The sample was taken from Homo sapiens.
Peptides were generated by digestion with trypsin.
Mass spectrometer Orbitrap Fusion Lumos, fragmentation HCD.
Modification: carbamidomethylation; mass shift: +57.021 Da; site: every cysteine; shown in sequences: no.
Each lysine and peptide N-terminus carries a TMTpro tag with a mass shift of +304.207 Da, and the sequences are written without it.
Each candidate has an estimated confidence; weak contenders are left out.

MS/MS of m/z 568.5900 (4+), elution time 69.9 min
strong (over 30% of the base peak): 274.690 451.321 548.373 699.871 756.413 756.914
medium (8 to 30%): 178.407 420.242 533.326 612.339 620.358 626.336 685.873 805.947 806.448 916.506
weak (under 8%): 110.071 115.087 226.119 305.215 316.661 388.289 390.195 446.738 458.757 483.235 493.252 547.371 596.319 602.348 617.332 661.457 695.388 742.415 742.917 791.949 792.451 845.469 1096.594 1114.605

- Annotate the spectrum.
  451.321 y1
548.373 y2
274.690 y2++
661.457 y3
420.242 b1
533.326 b2
620.358 b3
845.469 b5
916.506 b6
1114.605 b8
626.336 b9++
699.871 b10++
756.413 b11++
805.947 b12++
602.348 b3-H2O
1096.594 b8-H2O
617.332 b9-H2O++
226.119 internal PQ
483.235 internal PTHF
596.319 internal PTHFL
695.388 internal PTHFLV
110.071 imm. H
305.215 tag ion
756.914 b11++ M+1
806.448 b12++ M+1

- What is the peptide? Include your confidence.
  DISPQAPTHFLVIPK, confident

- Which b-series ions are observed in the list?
  b1, b2, b3, b5, b6, b8, b9, b10, b11 and b12.

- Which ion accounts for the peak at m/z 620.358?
  At m/z 620.358: b3, corresponding to the first 3 residues (DIS), charge 1+.

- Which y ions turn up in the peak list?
  y1, y2 and y3.

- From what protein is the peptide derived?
  Adenosine 5'-monophosphoramidase HINT1 (HINT1, P49773), residues 43 to 57.